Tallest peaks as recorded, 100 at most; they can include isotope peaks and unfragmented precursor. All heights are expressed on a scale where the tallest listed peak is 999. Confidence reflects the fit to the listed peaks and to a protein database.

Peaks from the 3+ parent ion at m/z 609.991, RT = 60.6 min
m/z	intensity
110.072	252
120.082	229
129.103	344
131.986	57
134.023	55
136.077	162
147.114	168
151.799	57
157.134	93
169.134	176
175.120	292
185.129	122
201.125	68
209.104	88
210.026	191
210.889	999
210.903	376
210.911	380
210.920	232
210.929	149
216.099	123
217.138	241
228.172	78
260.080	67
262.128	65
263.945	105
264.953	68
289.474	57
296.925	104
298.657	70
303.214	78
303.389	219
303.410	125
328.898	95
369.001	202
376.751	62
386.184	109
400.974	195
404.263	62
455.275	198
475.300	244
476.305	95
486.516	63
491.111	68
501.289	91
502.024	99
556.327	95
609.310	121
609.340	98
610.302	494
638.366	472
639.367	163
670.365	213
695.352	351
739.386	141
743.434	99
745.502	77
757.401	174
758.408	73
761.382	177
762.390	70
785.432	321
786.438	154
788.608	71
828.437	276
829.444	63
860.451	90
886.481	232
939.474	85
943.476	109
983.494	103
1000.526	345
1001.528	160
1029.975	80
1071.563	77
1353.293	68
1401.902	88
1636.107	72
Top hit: RQAVTNSANTFYATKR
Confidence: very high
Runners-up: none in contention
Molecular formula: C78H126N26O25 | Share of listed intensity explained: 35% | Cleavages seen: 12 of 15 | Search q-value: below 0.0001 | Protein match: Heat shock 70 kDa protein cognate 5 (Hsc70-5, P29845) | Precursor neutral mass: 1826.951 Da | Order not fixed by the main ion series: R1-V4
Interpreted peaks: 120.082: imm. F, 136.077: imm. Y, 175.120: y1, 303.214: y2, 404.263: y3, 455.275: b4, 475.300: y4, 476.305: y4 M+1, 556.327: b5, 638.366: y5, 639.367: y5 M+1, 670.365: b6, 739.386: b7-H2O, 757.401: b7, 758.408: b7 M+1, 785.432: y6, 786.438: y6 M+1, 828.437: b8, 829.444: b8 M+1, 886.481: y7, 983.494: y8-NH3, 1000.526: y8, 1001.528: y8 M+1, 1071.563: y9

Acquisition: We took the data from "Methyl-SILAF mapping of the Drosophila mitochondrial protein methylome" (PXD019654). The sample analysed here came from Drosophila melanogaster. Peptides were generated by digestion with trypsin. Fragmentation used: HCD.